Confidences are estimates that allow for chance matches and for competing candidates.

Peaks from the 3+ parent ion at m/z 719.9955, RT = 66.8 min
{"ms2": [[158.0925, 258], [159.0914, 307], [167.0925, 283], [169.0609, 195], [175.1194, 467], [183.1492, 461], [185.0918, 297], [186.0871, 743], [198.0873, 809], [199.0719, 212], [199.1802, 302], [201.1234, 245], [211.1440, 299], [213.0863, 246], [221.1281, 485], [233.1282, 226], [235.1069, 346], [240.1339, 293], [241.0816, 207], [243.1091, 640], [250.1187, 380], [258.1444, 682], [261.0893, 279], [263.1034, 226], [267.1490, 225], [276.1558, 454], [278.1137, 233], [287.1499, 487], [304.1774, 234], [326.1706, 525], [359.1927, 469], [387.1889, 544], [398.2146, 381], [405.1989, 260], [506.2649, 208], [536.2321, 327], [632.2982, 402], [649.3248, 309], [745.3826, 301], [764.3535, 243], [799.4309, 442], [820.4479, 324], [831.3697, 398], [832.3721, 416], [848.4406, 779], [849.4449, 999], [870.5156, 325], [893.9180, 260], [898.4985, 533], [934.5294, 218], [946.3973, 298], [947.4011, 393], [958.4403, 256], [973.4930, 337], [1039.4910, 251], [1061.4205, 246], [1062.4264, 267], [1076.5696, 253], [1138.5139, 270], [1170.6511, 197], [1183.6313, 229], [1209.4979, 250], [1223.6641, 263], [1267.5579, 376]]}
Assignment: (cam)-GQETLDRFDFQDLMEEK (medium)
Precursor neutral mass: 2156.965 Da
Annotation:
b2	243.11
y2-H2O	258.14
y2	276.16
y3-H2O	387.19
y3	405.20
y4	536.23
y5-NH3	632.30
y5	649.32
y6	764.35
y14(2+)	893.92
y15(2+)	958.44
y8	1039.49

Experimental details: Organism of origin: Escherichia coli. Digested with trypsin. Spectra were recorded on Q Exactive using HCD fragmentation.